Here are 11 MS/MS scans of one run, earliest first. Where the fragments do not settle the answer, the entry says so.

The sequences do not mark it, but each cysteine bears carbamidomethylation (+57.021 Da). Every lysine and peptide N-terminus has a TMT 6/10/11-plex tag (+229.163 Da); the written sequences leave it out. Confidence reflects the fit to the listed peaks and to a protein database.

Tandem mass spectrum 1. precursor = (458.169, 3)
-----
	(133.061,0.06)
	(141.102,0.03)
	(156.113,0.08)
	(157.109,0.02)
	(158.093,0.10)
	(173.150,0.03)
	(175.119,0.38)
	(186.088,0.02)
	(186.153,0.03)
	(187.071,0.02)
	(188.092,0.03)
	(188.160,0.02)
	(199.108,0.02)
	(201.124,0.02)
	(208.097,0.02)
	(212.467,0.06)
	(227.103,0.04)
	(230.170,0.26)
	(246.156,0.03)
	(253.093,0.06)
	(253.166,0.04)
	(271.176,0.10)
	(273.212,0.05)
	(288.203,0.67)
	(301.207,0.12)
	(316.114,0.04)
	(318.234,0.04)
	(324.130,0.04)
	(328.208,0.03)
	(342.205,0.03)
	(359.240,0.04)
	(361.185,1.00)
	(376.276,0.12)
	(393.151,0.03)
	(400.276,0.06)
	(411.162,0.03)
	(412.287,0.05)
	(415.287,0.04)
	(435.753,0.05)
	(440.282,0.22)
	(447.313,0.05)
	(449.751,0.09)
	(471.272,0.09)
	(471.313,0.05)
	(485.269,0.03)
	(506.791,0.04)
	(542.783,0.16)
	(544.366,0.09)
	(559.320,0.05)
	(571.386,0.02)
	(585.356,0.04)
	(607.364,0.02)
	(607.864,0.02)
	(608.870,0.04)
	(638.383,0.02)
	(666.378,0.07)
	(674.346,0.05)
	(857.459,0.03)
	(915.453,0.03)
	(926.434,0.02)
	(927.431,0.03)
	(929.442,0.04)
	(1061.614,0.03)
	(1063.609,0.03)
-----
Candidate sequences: no peptide assigned
Neutral mass: 1371.485 Da

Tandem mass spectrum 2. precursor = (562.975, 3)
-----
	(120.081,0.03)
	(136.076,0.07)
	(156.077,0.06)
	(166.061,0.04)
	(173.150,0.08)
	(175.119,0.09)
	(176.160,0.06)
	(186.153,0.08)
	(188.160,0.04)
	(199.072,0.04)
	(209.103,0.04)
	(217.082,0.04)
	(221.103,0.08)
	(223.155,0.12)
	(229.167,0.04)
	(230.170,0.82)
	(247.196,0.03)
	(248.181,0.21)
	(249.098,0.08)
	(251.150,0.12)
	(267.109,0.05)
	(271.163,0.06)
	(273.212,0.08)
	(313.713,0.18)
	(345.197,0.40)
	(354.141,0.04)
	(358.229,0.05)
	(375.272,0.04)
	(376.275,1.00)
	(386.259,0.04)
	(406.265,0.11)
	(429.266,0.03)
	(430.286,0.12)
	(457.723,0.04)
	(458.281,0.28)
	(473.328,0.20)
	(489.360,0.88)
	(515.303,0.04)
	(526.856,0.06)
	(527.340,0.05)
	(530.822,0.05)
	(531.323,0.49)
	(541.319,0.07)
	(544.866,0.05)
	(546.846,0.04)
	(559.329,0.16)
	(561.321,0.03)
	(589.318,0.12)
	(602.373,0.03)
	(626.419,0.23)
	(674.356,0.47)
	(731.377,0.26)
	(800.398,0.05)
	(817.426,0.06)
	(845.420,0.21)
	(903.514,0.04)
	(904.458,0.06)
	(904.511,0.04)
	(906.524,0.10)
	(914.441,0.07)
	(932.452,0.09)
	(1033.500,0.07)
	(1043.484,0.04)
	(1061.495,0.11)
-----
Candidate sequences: no confident match
Neutral mass: 1685.903 Da

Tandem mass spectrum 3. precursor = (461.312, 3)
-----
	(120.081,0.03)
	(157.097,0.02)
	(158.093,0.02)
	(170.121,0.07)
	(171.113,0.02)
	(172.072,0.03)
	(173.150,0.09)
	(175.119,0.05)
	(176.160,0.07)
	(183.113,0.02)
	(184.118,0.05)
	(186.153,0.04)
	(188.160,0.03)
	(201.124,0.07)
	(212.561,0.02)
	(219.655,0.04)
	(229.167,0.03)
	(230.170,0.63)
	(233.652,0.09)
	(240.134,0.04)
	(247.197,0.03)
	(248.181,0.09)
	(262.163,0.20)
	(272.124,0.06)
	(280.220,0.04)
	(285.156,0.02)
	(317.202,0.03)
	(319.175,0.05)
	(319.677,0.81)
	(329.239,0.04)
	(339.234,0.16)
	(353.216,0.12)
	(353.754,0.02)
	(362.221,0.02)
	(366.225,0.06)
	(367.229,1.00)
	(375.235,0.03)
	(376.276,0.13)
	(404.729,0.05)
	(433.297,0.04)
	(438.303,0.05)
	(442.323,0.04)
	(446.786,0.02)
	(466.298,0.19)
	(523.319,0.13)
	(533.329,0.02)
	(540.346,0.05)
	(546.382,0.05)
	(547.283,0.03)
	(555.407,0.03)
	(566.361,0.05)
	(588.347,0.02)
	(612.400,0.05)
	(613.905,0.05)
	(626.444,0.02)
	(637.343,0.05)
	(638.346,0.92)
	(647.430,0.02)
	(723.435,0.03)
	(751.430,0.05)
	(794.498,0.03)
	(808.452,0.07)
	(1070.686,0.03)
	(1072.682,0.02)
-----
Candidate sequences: no confident match
Neutral mass: 1380.914 Da

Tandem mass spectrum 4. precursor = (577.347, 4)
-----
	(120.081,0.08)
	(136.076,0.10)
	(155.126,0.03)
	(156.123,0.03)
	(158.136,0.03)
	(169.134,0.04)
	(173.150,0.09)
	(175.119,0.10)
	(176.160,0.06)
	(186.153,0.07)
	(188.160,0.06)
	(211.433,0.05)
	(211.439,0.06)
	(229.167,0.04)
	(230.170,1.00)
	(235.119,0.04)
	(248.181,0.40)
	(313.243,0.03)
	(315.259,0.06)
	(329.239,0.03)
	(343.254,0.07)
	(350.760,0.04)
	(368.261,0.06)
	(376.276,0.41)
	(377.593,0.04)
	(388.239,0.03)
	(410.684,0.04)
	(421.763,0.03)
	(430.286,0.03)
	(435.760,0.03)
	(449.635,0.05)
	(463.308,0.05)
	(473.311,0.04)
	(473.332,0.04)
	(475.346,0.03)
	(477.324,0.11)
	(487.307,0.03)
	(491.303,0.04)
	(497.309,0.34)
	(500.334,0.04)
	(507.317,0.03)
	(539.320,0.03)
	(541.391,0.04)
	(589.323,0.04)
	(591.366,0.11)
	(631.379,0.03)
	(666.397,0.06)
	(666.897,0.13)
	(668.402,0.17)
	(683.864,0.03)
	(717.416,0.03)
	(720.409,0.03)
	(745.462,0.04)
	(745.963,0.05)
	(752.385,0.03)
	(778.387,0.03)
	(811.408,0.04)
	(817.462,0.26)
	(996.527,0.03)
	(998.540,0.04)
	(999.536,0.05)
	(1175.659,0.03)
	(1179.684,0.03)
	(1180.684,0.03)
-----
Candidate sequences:
1. WKKPFDPENTK (prob. 90%)
Modified residues: only the fixed ones; Elemental formula: C97[13C]16H176N20[15N]4O26; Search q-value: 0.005; From protein: Alpha-1-antitrypsin 1-5 (Serpina1e, Q00898); Location: 212-222; Neutral mass: 2305.359 Da
Peak identities:
* 376.276 = y(1)
* 477.324 = y(2)
* 591.366 = y(3)
* 720.409 = y(4)
* 817.462 = y(5)
* 377.593 = b(3)+++
* 745.462 = b(6)++
* 497.309 = b(6)+++
* 717.416 = internal-KPFD
* 120.081 = F immonium
* 230.170 = intact tag
* 745.963 = b(6)++ 13C

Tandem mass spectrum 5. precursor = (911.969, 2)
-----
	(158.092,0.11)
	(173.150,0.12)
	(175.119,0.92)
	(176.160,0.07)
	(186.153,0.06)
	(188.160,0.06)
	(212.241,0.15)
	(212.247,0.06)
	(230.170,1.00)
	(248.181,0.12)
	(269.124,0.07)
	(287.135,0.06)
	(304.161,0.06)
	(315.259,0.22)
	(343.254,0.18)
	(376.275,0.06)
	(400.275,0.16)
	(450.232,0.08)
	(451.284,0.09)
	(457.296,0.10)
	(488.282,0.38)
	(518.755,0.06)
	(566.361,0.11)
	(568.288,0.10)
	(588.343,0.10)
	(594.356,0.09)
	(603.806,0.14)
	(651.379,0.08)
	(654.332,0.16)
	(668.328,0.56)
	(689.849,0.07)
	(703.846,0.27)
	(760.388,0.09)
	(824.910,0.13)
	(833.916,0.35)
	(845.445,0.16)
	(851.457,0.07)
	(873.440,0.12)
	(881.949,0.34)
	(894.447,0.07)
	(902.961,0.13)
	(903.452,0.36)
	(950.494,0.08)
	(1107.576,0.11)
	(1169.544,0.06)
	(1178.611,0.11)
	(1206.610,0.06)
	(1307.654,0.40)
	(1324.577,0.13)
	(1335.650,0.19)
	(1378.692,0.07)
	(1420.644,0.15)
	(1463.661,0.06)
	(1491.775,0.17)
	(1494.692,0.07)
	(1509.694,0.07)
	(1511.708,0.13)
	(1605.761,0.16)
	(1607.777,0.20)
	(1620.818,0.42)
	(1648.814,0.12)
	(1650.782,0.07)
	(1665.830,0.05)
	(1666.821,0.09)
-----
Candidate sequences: no confident match
Neutral mass: 1821.923 Da

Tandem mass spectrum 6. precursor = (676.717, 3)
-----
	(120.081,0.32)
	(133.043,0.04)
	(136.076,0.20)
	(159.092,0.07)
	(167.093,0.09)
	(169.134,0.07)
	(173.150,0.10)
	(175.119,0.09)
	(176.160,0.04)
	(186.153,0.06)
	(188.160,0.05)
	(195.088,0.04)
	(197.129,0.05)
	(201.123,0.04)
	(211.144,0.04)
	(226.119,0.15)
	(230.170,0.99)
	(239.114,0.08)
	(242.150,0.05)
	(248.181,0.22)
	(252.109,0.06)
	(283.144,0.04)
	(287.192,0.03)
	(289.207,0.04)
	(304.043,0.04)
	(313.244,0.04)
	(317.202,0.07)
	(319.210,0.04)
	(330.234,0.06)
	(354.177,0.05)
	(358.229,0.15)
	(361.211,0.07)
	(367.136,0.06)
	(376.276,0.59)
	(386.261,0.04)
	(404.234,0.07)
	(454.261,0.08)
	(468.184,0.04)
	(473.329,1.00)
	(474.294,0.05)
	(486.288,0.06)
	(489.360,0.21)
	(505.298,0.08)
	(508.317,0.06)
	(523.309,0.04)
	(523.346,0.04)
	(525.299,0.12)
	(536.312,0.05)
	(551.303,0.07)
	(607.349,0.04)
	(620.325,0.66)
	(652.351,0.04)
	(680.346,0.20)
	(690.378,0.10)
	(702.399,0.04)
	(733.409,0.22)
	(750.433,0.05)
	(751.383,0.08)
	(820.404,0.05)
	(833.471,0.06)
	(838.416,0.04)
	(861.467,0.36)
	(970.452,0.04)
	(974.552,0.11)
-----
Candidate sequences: unknown
Neutral mass: 2027.129 Da

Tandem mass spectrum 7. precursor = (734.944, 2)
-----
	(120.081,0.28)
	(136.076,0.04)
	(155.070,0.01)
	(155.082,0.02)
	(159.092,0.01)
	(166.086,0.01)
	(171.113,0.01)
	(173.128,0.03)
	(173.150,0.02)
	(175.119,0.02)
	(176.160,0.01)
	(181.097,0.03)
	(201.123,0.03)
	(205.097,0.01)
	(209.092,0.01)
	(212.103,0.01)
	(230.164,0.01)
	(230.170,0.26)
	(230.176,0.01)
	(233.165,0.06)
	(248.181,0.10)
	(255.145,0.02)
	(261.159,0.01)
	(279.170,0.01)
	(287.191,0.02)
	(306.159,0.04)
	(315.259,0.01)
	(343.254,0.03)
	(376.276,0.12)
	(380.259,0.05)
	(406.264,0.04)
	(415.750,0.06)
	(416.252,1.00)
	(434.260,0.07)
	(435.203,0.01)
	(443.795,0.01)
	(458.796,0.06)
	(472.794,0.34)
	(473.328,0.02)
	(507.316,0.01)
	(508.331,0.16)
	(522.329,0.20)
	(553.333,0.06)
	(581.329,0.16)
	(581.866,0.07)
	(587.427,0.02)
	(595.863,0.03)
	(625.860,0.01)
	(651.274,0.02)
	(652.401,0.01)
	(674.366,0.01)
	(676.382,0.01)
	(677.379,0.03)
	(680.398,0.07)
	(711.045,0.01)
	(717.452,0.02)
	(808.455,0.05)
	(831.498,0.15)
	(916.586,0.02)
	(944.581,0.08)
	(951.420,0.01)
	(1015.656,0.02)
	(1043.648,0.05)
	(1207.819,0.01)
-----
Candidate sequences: unknown
Neutral mass: 1467.873 Da
Seems to contain ions of: GFFVQPTVFSNVTDEMR, charge 3, m/z 735.04; its peaks: y(1) 175.119, y(2) 306.159, b(2) 434.260, y(3) 435.203, b(3) 581.329, y(5) 651.274, b(4) 680.398, b(5) 808.455, y(8) 951.420

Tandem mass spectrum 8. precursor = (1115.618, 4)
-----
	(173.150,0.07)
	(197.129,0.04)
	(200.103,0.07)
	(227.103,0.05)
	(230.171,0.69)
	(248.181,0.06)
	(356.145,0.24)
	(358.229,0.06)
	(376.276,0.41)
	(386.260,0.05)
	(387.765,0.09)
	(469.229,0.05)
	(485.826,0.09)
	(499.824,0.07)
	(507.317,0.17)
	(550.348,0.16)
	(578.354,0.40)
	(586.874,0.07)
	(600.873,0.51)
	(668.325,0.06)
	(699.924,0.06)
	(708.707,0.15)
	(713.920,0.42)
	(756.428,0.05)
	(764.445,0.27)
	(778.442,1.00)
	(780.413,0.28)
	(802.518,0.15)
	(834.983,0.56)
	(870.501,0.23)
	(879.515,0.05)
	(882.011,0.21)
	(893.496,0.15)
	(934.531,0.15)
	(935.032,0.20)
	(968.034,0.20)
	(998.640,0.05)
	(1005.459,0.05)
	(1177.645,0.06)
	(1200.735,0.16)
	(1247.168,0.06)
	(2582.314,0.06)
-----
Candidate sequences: unknown
Neutral mass: 4458.443 Da

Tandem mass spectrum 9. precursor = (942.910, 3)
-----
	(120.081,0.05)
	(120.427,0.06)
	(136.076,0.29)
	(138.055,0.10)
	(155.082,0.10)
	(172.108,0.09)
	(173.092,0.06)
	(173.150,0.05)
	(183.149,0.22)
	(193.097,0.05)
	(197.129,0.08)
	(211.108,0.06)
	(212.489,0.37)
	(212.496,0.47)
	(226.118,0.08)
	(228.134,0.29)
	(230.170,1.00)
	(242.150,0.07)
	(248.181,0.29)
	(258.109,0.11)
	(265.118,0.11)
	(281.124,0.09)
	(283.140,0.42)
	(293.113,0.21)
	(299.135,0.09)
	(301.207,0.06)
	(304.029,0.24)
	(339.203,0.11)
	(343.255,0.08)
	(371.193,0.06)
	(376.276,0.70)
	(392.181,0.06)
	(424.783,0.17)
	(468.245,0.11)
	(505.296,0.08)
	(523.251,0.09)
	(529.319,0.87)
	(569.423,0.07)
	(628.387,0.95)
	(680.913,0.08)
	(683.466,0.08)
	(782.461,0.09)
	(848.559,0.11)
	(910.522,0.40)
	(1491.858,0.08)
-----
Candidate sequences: no peptide assigned
Neutral mass: 2825.708 Da

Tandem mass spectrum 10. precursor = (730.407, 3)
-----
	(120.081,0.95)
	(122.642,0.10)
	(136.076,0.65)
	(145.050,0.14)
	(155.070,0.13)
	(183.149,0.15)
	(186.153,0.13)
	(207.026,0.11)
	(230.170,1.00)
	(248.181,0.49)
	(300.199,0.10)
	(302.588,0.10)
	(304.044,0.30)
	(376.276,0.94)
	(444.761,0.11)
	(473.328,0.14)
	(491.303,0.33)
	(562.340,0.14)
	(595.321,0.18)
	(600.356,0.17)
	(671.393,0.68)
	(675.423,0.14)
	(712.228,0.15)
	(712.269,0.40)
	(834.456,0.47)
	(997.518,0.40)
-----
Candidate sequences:
1. LQEAYYIFQELADK (prob. 90%)
Modified residues: only the fixed ones; Elemental formula: C97[13C]8H159N19[15N]2O29; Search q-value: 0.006; From protein: Coatomer subunit epsilon (Cope, O89079); Location: 198-211; Neutral mass: 2188.199 Da
Peak identities:
* 376.276 = y(1)
* 491.303 = y(2)
* 562.340 = y(3)
* 675.423 = y(4)
* 600.356 = b(3)
* 671.393 = b(4)
* 834.456 = b(5)
* 997.518 = b(6)
* 120.081 = F immonium
* 136.076 = Y immonium
* 230.170 = intact tag

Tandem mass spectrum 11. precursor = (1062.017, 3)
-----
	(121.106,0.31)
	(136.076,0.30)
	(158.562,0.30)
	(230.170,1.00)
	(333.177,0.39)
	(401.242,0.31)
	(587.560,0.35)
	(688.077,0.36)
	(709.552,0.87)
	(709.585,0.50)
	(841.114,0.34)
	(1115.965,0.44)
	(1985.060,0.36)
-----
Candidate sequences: no reliable match
Neutral mass: 3183.029 Da

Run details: The sample material stems from Mus musculus. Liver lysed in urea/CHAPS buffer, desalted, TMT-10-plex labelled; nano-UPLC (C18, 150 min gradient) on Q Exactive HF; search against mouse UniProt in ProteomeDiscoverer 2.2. The sample: material: liver. Cleavage enzyme: trypsin. Instrument = Q Exactive HF.